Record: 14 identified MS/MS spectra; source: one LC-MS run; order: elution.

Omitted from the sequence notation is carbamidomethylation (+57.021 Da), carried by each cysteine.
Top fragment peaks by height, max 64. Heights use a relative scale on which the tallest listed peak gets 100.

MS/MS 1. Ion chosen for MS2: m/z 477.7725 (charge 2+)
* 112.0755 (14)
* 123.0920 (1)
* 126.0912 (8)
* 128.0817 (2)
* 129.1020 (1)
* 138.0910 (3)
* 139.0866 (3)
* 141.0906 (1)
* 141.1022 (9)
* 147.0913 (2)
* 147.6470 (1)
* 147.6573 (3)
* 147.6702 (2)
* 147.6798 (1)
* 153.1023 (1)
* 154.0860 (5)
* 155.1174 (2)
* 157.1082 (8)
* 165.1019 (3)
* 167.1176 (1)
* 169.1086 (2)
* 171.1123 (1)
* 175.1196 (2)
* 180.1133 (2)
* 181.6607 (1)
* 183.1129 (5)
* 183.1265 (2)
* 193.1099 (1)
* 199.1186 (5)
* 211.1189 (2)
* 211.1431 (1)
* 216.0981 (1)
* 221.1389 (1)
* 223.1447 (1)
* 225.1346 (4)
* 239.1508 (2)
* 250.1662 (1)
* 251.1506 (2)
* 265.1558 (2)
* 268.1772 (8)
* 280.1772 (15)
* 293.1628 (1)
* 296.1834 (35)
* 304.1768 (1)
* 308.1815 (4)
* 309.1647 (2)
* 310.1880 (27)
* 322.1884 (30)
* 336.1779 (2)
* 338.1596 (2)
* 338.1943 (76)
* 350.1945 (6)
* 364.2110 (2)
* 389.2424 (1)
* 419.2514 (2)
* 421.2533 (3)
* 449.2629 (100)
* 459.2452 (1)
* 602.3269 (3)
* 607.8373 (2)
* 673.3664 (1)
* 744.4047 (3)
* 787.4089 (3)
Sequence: LPAAPQTTR
Confidence: 0.90
Alternative assignments: -
Precursor error: +1.1 ppm | Protein: Probable cation-transporting ATPase I (ctpI, P9WPS5) | Location: 204-212
Fragment assignments:
y1-18 157.11
y1 175.12
b2 211.14
y5 602.33
y6 673.37
y7 744.40

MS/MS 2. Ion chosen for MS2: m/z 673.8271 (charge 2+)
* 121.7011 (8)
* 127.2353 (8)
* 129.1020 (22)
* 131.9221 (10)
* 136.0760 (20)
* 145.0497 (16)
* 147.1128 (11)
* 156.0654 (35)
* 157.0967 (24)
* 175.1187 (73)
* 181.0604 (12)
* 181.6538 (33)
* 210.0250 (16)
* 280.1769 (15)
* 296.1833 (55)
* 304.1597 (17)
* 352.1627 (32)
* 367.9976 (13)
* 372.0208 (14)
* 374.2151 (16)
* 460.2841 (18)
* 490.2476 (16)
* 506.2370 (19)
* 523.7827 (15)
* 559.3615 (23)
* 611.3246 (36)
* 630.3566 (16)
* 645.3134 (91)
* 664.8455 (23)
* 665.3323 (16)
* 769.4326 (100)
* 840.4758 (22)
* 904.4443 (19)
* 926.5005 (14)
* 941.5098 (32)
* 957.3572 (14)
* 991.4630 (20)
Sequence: SNGM[Oxidation]TAPNALAQR
Confidence: 0.90
Alternative assignments: -
Precursor error: -0.9 ppm | Protein: Phenolphthiocerol/phthiocerol polyketide synthase subunit D (ppsD, P9WQE3) | Location: 307-319
Fragment assignments:
y1 175.12
y3 374.22
y7 769.43
y8 840.48
y9 941.51

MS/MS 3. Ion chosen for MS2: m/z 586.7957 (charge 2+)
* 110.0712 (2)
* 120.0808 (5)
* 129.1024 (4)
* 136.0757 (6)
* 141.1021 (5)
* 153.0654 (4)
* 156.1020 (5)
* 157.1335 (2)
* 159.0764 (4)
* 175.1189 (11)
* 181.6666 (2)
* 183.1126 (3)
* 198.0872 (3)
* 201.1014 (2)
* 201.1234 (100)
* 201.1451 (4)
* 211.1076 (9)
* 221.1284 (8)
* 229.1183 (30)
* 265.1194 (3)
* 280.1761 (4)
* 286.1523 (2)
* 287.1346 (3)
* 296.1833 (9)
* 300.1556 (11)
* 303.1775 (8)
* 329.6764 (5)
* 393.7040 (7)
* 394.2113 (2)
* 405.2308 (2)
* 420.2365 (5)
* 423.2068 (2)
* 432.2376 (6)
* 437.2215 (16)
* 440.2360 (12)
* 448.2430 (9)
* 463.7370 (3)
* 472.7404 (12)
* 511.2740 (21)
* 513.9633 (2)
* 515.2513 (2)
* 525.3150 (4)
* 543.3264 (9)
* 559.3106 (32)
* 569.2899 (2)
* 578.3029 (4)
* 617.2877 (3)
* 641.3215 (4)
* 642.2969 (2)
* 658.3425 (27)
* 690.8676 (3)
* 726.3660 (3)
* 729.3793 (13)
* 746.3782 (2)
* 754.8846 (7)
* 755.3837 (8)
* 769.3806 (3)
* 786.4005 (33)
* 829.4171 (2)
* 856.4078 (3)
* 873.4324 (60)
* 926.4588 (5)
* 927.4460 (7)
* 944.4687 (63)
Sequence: DIASGAFAHQR
Confidence: 0.99
Alternative assignments: -
Precursor error: +2.9 ppm | Protein: Peptide synthetase MbtE (Peptide synthase) (mbtE, I6Y0L1) | Location: 295-305
Fragment assignments:
imm. H 110.07
imm. F 120.08
int(AS) 159.08
y1 175.12
a2 201.12
b2-18 211.11
b2 229.12
y2-17 286.15
int(ASGA) 287.13
b3 300.16
y2 303.18
y5(2+) 329.68
y7(2+) 393.70
y3-17 423.21
y8(2+) 437.22
y3 440.24
y9-18(2+) 463.74
y9(2+) 472.74
y4 511.27
b6 515.25
y5-17 641.32
y5 658.34
y6 729.38
y7-17 769.38
y7 786.40
y8-17 856.41
y8 873.43
y9-18 926.46
y9-17 927.45
y9 944.47

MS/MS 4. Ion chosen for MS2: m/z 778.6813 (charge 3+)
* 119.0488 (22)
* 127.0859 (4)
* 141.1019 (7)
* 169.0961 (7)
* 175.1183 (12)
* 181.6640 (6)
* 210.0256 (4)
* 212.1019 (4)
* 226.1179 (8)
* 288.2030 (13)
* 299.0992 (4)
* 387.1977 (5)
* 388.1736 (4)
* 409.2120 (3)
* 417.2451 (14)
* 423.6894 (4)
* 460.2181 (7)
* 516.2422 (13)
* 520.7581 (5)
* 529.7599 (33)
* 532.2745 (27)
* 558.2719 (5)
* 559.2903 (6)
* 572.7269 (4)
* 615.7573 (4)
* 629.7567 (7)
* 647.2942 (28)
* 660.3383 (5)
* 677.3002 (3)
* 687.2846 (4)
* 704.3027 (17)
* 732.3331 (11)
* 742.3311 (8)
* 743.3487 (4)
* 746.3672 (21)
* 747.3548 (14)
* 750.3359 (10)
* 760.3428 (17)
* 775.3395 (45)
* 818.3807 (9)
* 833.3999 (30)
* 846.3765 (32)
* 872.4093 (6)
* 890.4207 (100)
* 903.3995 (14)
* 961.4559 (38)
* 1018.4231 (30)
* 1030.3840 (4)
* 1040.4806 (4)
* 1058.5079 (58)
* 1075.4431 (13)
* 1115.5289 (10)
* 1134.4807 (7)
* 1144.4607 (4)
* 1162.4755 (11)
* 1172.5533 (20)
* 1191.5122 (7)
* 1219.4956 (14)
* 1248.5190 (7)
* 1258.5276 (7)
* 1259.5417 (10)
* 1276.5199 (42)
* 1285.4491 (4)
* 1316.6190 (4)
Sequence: RTEEMGAAGDGSGGPAGSVDDEIR
Confidence: 0.99
Alternative assignments: -
Precursor error: +1.3 ppm | Protein: GCN5-related N-acetyltransferase (Rv0730, I6XW38) | Location: 131-154
Fragment assignments:
int(PA-28) 141.10
int(PA) 169.10
y1 175.12
int(GGP) 212.10
int(GPA) 226.12
y2 288.20
b3 387.20
b7(2+) 388.17
y3 417.25
b8(2+) 423.69
b4 516.24
y10-18(2+) 520.76
y10(2+) 529.76
y4 532.27
y11(2+) 558.27
b14-18(2+) 629.76
b15(2+) 687.28
b6 704.30
y6 746.37
b7 775.34
a8 818.38
y7 833.40
b8 846.38
y8-18 872.41
y8 890.42
b9 903.40
y9 961.46
b10 1018.42
y10 1058.51
b11 1075.44
y11 1115.53
a12 1134.48
b12-18 1144.46
b12 1162.48
y12 1172.55
a13 1191.51
b13 1219.50
a14 1248.52
b14 1276.52
y14 1316.62

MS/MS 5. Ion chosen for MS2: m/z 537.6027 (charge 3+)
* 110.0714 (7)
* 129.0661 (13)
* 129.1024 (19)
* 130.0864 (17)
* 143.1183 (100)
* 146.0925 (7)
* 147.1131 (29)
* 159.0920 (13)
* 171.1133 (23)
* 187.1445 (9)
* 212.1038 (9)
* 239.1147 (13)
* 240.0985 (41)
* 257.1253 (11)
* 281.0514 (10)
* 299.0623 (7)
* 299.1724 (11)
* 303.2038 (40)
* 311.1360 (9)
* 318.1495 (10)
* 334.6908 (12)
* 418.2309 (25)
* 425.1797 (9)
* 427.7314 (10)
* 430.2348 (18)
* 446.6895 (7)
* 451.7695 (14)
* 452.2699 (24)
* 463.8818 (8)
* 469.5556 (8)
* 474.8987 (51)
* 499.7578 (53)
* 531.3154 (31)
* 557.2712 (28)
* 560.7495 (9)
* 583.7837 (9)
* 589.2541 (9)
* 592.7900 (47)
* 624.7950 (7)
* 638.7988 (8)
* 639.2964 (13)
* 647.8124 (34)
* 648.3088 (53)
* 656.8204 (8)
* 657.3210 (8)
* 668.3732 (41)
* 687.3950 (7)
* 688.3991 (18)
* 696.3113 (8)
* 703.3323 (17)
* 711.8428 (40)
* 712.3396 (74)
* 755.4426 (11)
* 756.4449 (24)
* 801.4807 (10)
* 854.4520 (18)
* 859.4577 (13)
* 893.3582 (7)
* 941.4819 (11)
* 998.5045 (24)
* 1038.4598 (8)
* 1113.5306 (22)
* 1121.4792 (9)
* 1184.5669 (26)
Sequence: AVQQADGSWHIDGVK
Confidence: 0.99
Alternative assignments: -
Precursor error: +0.9 ppm | Protein: Broad-specificity linear acyl-CoA dehydrogenase FadE5 (fadE5, O53666) | Location: 180-194
Fragment assignments:
imm. H 110.07
y1-18 129.10
y1-17 130.09
a2 143.12
y1 147.11
imm. W 159.09
b2 171.11
int(QQ) 257.13
b3 299.17
y3 303.20
y6(2+) 334.69
y4 418.23
y7(2+) 427.73
y9(2+) 499.76
y5 531.32
y10(2+) 557.27
y11-18(2+) 583.78
y11(2+) 592.79
y12-18(2+) 647.81
y12-17(2+) 648.31
y12(2+) 656.82
y12(2+)+i 657.32
y6 668.37
y13-18(2+) 711.84
y13-17(2+) 712.34
y7 854.45
y8 941.48
y9 998.50
y10 1113.53
y11 1184.57

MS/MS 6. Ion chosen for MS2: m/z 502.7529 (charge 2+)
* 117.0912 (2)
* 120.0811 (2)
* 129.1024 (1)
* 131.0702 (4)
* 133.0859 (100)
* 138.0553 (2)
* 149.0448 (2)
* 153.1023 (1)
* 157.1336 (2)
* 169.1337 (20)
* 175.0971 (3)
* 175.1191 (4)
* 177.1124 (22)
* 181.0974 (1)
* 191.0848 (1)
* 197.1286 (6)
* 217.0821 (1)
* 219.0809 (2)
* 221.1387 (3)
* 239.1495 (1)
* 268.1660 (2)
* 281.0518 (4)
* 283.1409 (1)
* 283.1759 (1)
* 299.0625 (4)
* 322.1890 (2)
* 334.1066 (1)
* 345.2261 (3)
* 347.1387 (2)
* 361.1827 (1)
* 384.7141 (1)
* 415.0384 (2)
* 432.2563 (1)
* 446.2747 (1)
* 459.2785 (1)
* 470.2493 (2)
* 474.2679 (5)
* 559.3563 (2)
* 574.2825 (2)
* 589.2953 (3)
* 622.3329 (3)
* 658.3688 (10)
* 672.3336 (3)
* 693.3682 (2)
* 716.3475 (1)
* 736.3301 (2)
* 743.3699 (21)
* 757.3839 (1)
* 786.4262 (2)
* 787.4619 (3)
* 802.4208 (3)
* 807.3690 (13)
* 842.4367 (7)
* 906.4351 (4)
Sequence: M[Oxidation]AQPWSLR
Confidence: 0.90
Alternative assignments: -
Precursor error: +0.3 ppm | Protein: DNA gyrase subunit A (gyrA, P9WG47) | Location: 99-106
Fragment assignments:
y1 175.12
a2 191.08
b2 219.08
b3-64 283.14
b3 347.14
y6-18(2+) 384.71
y5 658.37
y6 786.43

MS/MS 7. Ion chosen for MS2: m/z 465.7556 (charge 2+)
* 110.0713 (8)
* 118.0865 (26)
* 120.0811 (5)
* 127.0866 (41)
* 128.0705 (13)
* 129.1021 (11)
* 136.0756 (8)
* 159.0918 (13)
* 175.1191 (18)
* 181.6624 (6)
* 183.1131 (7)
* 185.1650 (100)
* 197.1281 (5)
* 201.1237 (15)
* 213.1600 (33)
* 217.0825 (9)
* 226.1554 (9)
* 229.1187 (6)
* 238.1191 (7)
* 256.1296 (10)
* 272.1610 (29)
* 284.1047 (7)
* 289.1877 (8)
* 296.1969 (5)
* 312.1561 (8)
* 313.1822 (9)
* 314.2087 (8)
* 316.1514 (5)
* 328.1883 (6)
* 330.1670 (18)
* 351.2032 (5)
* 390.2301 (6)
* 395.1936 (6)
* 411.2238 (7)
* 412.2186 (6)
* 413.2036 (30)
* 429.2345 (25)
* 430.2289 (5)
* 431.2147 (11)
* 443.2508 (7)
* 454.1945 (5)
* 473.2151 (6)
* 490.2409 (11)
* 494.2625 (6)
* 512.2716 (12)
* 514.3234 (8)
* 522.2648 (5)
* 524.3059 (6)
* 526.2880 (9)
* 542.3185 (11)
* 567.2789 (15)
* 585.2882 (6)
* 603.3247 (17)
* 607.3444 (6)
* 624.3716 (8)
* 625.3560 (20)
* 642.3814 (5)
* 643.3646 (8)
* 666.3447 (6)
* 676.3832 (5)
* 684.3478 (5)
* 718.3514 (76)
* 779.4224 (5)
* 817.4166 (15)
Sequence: LVDIWER
Confidence: 0.99
Alternative assignments: -
Precursor error: -0.5 ppm | Protein: Phthioceranic/hydroxyphthioceranic acid synthase (pks2, P9WQE9) | Location: 724-730
Fragment assignments:
imm. W 159.09
y1 175.12
a2 185.17
b2 213.16
b3 328.19
y3-17 473.22
y3 490.24
y4 603.32
y5 718.35
y6 817.42

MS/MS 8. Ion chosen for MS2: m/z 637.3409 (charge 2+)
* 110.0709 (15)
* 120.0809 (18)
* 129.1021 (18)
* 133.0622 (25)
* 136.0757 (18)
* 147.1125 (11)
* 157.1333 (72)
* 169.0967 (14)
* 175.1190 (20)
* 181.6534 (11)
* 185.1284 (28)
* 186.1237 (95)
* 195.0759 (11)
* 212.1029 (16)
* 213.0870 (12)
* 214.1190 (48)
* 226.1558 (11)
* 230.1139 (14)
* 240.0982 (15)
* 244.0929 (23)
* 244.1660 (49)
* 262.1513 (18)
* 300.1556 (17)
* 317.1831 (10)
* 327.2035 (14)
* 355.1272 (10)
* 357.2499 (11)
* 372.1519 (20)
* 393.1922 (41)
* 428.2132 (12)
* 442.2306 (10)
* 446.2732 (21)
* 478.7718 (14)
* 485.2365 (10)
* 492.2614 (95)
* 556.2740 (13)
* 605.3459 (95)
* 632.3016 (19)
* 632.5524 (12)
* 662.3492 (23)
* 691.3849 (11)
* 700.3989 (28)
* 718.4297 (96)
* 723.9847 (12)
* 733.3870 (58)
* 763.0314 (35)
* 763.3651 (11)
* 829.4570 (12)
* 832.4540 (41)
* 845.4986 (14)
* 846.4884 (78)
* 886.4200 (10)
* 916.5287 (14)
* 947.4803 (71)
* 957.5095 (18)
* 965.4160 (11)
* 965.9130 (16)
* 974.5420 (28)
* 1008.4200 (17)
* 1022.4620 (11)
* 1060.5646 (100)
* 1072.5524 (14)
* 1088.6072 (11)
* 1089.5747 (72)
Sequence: NVLDVATDASLR
Confidence: 0.99
Alternative assignments: -
Precursor error: -0.1 ppm | Protein: Possible oxidoreductase (Rv0139, P96816) | Location: 101-112
Fragment assignments:
y1 175.12
a2 186.12
b2 214.12
b3 327.20
b4 442.23
y4 446.27
y6 662.35
y7 733.39
y8 832.45
y9 947.48
y10 1060.56
Probable second peptide in the scan: ALDQQLIVMSR, 2+, precursor 637.35. Ions: b2 185.13, y2 262.15, b3 300.16, y3 393.19, b4 428.21, y4 492.26, b5 556.27, y5 605.35, y6 718.43, y7 846.49, y8 974.54, y9 1089.57

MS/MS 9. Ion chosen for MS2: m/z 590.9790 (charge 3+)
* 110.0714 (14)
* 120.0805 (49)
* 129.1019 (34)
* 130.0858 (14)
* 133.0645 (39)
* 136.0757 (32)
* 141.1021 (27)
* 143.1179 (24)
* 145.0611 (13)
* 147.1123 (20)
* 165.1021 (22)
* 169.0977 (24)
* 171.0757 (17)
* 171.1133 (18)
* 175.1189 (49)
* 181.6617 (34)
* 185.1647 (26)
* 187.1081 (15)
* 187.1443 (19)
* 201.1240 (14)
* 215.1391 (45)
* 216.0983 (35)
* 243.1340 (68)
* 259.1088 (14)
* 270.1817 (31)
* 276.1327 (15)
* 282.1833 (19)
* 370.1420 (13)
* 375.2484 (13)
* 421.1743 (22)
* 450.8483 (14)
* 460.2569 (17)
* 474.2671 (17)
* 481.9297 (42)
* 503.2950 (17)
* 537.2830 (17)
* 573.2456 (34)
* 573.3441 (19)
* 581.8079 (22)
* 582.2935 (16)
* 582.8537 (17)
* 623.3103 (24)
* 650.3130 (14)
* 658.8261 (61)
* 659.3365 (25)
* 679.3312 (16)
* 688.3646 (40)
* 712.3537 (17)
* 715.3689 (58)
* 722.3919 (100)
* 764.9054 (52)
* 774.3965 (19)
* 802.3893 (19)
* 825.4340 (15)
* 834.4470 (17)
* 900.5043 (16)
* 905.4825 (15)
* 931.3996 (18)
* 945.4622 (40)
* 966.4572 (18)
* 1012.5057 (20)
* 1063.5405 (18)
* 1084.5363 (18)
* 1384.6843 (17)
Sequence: LEVLAGDKGEADLGLDR
Confidence: 0.99
Alternative assignments: -
Precursor error: -0.4 ppm | Protein: Carboxylic acid reductase (car, Q50631) | Location: 838-854
Fragment assignments:
y1 175.12
a2 215.14
b2 243.13
y4 460.26
y10(2+) 537.28
y5 573.34
y12(2+) 623.31
y13-17(2+) 650.31
y13(2+) 658.83
y6 688.36
y14(2+) 715.37
y15(2+) 764.91
y9 945.46

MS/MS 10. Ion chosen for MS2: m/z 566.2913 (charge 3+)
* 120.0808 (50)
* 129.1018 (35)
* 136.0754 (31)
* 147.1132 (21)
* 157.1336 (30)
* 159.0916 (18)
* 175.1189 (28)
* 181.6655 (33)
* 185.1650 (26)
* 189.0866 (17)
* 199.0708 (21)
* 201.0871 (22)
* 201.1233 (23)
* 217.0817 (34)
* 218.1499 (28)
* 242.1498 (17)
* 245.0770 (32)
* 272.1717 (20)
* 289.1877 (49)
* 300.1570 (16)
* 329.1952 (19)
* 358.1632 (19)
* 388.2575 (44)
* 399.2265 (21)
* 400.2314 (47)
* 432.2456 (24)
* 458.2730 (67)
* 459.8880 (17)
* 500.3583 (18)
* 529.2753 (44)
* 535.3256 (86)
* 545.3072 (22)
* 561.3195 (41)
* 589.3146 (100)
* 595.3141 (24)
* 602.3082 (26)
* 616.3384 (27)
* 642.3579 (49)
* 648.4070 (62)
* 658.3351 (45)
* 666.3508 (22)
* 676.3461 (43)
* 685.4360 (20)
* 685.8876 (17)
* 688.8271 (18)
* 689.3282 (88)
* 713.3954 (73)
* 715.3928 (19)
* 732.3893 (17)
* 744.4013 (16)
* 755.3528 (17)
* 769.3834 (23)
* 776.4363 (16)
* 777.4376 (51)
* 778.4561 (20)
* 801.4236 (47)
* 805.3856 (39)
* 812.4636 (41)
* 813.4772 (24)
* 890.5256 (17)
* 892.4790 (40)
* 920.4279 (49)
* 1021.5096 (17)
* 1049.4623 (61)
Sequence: RLTSMSEDELFVAAK
Confidence: 0.99
Alternative assignments: -
Precursor error: +1.1 ppm | Protein: Pyridoxal 5'-phosphate synthase subunit PdxS (pdxS, P9WII9) | Location: 178-192
Fragment assignments:
imm. F 120.08
y1-18 129.10
y1 147.11
int(TS) 189.09
int(SE-18) 199.07
y2-17 201.12
int(SE) 217.08
y2 218.15
int(VAA) 242.15
int(ED) 245.08
y3 289.19
int(DEL) 358.16
y4 388.26
b4 458.27
y5 535.33
a5 561.32
b5 589.31
y6 648.41
b6-18 658.34
b6 676.35
b7 805.39
y8 892.48
b8 920.43
y9 1021.51
b9 1049.46

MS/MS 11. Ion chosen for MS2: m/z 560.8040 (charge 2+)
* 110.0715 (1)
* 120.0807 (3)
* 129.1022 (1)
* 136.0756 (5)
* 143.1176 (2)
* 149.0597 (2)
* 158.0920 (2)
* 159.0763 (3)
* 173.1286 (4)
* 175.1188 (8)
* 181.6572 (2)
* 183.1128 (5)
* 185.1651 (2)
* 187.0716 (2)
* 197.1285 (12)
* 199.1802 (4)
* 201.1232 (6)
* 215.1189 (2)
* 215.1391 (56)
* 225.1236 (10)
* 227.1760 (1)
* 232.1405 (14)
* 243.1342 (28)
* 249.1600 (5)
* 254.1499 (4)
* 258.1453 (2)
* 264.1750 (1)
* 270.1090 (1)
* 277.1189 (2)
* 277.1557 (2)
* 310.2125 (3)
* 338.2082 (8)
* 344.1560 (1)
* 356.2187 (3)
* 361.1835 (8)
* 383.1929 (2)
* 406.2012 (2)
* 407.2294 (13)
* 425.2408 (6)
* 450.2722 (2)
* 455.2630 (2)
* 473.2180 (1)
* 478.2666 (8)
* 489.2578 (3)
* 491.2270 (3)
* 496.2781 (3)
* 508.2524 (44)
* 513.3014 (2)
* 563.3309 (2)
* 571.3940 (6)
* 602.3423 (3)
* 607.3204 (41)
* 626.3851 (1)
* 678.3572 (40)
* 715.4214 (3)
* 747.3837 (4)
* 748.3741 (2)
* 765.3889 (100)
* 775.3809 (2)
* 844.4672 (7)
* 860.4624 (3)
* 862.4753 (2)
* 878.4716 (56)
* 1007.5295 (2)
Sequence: ELLSAVFEGR
Confidence: 0.99
Alternative assignments: -
Precursor error: +0.9 ppm | Protein: Probable cystathionine beta-synthase Rv1077 (cbs, P9WP51) | Location: 390-399
Fragment assignments:
imm. F 120.08
y1-17 158.09
int(SA) 159.08
int(LS-28) 173.13
y1 175.12
int(LS-18) 183.11
int(EG) 187.07
int(LL-28) 199.18
int(LS) 201.12
a2 215.14
b2-18 225.12
int(LL) 227.18
y2 232.14
b2 243.13
int(SAV) 258.15
int(FE) 277.12
b3-18 338.21
y3-17 344.16
b3 356.22
y3 361.18
b4-18 425.24
y4-17 491.23
y9(2+) 496.28
y4 508.25
y5 607.32
y6 678.36
y7-18 747.38
y7 765.39
y8-18 860.46
y8 878.47

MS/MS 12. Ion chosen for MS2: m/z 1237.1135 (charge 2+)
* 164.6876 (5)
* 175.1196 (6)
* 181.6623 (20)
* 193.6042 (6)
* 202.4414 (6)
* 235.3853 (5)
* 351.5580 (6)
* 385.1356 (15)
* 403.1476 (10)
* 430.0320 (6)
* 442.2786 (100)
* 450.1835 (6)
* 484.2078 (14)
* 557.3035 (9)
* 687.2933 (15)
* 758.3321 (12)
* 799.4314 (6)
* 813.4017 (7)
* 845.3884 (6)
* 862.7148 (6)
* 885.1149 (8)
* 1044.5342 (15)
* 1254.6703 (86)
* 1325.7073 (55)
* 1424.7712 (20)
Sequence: DADTVNAASGFVAPLGTSIEDPVAR
Confidence: 0.90
Alternative assignments: -
Precursor error: -0.3 ppm | Protein: Putative diacyglycerol O-acyltransferase Rv2285 (Rv2285, P9WKB5) | Location: 290-314
Fragment assignments:
y1 175.12
b4-18 385.14
b4 403.15
y4 442.28
b5-18 484.21
y5 557.30
b7 687.29
b8 758.33
y7 799.43
y10 1044.53
y12 1254.67
y13 1325.71
y14 1424.77

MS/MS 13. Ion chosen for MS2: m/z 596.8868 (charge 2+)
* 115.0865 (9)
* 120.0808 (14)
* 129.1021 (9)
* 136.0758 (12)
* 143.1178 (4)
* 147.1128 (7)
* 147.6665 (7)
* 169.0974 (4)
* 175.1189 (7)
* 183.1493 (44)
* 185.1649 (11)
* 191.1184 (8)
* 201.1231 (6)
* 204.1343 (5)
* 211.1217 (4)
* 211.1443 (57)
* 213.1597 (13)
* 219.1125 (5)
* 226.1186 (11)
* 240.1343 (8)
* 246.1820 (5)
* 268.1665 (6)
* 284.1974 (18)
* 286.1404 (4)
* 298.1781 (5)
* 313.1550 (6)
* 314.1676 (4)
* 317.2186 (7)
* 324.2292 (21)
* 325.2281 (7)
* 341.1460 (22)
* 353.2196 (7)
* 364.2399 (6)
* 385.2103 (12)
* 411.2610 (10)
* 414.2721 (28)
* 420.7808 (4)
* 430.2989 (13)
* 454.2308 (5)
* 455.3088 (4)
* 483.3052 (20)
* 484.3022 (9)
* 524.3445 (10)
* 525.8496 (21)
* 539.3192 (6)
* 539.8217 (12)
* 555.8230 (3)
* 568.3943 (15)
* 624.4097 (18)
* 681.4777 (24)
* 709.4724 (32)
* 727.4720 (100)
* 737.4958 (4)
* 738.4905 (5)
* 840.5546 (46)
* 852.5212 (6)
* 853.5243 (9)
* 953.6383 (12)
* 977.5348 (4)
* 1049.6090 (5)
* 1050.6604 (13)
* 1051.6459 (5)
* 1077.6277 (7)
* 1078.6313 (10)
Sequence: AAPLLPTVLLGK
Confidence: 0.99
Alternative assignments: -
Precursor error: -0.0 ppm | Protein: Probable glycerophosphodiester phosphodiesterase 1 (glpQ1, P9WMU3) | Location: 177-188
Fragment assignments:
a2 115.09
y1-18 129.10
y1 147.11
y2 204.13
b3 240.13
int(LLG) 284.20
int(PTV) 298.18
y3 317.22
int(PLL) 324.23
b4 353.22
y7(2+) 364.24
int(LPTV) 411.26
y8(2+) 420.78
y4 430.30
int(PTVLL) 524.34
y10(2+) 525.85
y7 727.47
y8 840.55
y9 953.64
Probable second peptide in the scan: RGGIVILPQDLPIPAVK, 3+, precursor 596.04. Ions: y2 246.18, y4 414.27, b5 483.31, y6 624.41, b7 709.47, y7 737.50, y8 852.52, b10 1049.61, y10 1077.63

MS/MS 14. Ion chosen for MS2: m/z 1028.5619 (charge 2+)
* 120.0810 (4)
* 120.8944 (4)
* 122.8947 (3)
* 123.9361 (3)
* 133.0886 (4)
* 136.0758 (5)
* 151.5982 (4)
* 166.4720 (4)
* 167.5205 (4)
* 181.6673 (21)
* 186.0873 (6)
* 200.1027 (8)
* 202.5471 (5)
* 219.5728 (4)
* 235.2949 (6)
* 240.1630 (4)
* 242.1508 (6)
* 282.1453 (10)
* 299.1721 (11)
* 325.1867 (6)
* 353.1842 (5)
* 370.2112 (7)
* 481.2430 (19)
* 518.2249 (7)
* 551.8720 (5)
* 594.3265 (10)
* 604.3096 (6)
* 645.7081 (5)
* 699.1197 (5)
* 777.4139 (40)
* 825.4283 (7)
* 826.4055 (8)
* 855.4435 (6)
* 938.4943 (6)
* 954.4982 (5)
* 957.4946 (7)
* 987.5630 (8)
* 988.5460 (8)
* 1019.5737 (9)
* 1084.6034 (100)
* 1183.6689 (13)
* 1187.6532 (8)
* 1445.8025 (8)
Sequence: QGIAQLFDVPPLPYQELK
Confidence: 0.90
Alternative assignments: -
Precursor error: +2.5 ppm | Protein: ATPase BagA (bagA, P9WKX5) | Location: 61-78
Fragment assignments:
imm. F 120.08
imm. Y 136.08
b2 186.09
int(AQ) 200.10
int(QL) 242.15
b3-17 282.15
b3 299.17
b4-17 353.18
b4 370.21
b5-17 481.24
int(PYQE) 518.22
b6-17 594.33
y6 777.41
b8-18 855.44
b9-18 954.50
y8 987.56
y9 1084.60
y10 1183.67

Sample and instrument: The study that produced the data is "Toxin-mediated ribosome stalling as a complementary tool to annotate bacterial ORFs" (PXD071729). Species sampled: Mycobacterium tuberculosis H37Rv. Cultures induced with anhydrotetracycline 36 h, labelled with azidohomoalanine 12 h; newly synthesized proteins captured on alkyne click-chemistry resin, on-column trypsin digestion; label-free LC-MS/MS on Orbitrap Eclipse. Digestion enzyme: trypsin. Recorded on Orbitrap Eclipse.